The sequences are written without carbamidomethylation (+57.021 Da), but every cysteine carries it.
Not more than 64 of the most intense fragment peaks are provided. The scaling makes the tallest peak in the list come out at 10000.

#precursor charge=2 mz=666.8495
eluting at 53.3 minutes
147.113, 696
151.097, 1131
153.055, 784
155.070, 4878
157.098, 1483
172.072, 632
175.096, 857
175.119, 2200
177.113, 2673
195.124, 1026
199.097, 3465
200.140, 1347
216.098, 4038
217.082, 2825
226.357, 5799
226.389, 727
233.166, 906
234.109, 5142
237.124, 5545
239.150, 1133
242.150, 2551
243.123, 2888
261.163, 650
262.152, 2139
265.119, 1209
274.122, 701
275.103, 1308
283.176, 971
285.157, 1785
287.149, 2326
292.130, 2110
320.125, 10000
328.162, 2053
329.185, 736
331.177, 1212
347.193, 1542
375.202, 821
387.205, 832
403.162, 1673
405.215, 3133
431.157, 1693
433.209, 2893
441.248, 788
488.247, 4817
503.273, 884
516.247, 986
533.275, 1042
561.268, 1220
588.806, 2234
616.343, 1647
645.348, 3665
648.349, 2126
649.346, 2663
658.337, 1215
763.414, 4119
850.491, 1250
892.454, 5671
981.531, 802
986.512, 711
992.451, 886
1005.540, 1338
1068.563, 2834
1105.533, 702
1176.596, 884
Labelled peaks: 157.098 (b1), 175.119 (y1), 262.152 (y2), 285.157 (internal-GNI), 328.162 (b3), 387.205 (internal-EFK-H2O), 405.215 (internal-EFK), 441.248 (b4), 488.247 (y4), 503.273 (y8^2), 588.806 (y10^2), 616.343 (y5), 658.337 (parent-NH3^2), 763.414 (y6), 892.454 (y7), 1005.540 (y8), 1176.596 (y10)
Peptide call: [Carbamyl]-LGNIEFKPESR (good, 85%) or other (speculative, 15%)
Modifications: carbamylation on the N-terminus | Molecular formula: C58H93N17O19 | Matched intensity: 28% | Bond coverage: 8 of 10 | Organism: Homo sapiens | Residues whose order the peaks leave open: G2-N3, P8-E9

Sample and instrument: The sample was sourced from Homo sapiens. The sample: strain: MCF7; material: cells; extract: pan-14-3-3 immunoprecipitation. Protease used: trypsin. MS instrument: Orbitrap Exploris 480 | fragmentation: HCD.